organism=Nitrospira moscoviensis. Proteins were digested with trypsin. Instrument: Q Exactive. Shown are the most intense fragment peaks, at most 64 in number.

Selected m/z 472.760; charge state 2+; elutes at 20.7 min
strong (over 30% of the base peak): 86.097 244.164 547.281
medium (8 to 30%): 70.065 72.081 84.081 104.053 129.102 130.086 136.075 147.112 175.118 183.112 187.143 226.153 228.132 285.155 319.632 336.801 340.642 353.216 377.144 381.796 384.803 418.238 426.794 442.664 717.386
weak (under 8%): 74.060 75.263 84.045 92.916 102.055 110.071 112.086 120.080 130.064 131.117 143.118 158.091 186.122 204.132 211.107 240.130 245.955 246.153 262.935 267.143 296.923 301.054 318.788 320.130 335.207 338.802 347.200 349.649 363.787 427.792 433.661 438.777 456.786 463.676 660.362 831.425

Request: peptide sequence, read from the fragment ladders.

The precursor at m/z 472.760, charge 2+, has a neutral mass of 943.505 Da.

Take water plus a proton (19.018) as the start and read the y series from the C-terminus:
y1 175.118: +156.100 = R
y2 246.153: +71.035 = A
y3 347.200: +101.047 = T
y4 418.238: +71.038 = A
y5 547.281: +129.043 = E
y6 660.362: +113.081 = L/I
y7 717.386: +57.024 = G
y8 831.425: +114.039 = N
What remains between the final y ion and the whole peptide (MH+)? 113.09 = L/I

b-ion ladder, read starting at the N-terminus, from a single proton (1.007):
b2 228.132: +227.125 = a gap that could be A + R, or L/I + N, or Q + V
b3 285.155: +57.023 = G

Matched peptide: LNGIEATAR. Calculated mass: 943.509 Da. The mass differences alone cannot distinguish L from I.

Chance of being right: 0.99
Peak labels:
74.060,immonium T
84.045,immonium E-H2O
86.097,immonium L/I
102.055,immonium E
112.086,immonium R-NH3
158.091,y1-NH3
175.118,y1
211.107,b2-NH3
228.132,b2
246.153,y2
267.143,b3-H2O
285.155,b3
347.200,y3
418.238,y4
547.281,y5
660.362,y6
717.386,y7
831.425,y8